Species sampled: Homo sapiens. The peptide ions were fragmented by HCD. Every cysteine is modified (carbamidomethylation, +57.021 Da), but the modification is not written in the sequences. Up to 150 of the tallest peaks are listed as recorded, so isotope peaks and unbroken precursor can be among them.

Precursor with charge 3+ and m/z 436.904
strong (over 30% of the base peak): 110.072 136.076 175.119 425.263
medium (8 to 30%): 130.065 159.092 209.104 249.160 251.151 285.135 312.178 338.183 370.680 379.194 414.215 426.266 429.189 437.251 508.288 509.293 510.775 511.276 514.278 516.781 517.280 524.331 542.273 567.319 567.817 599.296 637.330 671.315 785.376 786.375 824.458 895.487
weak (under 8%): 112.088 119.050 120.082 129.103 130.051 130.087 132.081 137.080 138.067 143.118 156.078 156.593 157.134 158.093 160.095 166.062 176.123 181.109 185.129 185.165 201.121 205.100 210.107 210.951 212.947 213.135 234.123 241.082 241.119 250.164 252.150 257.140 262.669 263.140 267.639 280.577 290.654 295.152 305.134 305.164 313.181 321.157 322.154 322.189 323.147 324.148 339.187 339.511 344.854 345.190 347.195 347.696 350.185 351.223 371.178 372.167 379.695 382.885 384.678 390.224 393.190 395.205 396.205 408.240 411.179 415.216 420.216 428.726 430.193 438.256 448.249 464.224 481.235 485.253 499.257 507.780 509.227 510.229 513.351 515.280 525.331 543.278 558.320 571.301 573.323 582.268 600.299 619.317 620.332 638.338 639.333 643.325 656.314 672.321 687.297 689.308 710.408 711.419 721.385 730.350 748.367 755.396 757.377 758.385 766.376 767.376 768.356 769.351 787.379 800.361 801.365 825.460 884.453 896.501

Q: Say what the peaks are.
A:
110.072,H immonium
112.088,R-NH3 immonium
136.076,Y immonium
137.080,Y immonium M+1
156.593,y2²⁺
158.093,y1-NH3
159.092,W immonium
160.095,W immonium M+1
175.119,y1
176.123,y1 M+1
181.109,internal-HA-CO
209.104,internal-HA
210.107,internal-HA M+1
213.135,y3²⁺
234.123,b4-H2O²⁺
249.160,a2
250.164,a2 M+1
251.151,internal-LH
262.669,y4²⁺
295.152,y2-NH3
312.178,y2
313.181,y2 M+1
322.189,internal-LHA
323.147,internal-HAN
324.148,internal-HAN M+1
344.854,y8³⁺
345.190,y8³⁺ M+1
347.195,y5-NH3²⁺
347.696,y5-NH3²⁺ M+1
372.167,internal-ANW
384.678,b6-NH3²⁺
393.190,b6²⁺
396.205,b3-H2O
408.240,y3-NH3
414.215,b3
415.216,b3 M+1
425.263,y3
426.266,y3 M+1
448.249,y7²⁺
485.253,b4
509.227,internal-HANW
510.229,internal-HANW M+1
516.781,y8²⁺
517.280,y8²⁺ M+1
524.331,y4
525.331,y4 M+1
571.301,a5
573.323,y9²⁺
582.268,b5-NH3
599.296,b5
600.299,b5 M+1
710.408,y5
757.377,a6
758.385,a6 M+1
768.356,b6-NH3
785.376,b6
786.375,b6 M+1
787.379,b6 M+2
824.458,y6
825.460,y6 M+1
884.453,b7
895.487,y7

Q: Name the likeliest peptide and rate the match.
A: YLHANWVLHR [0.99]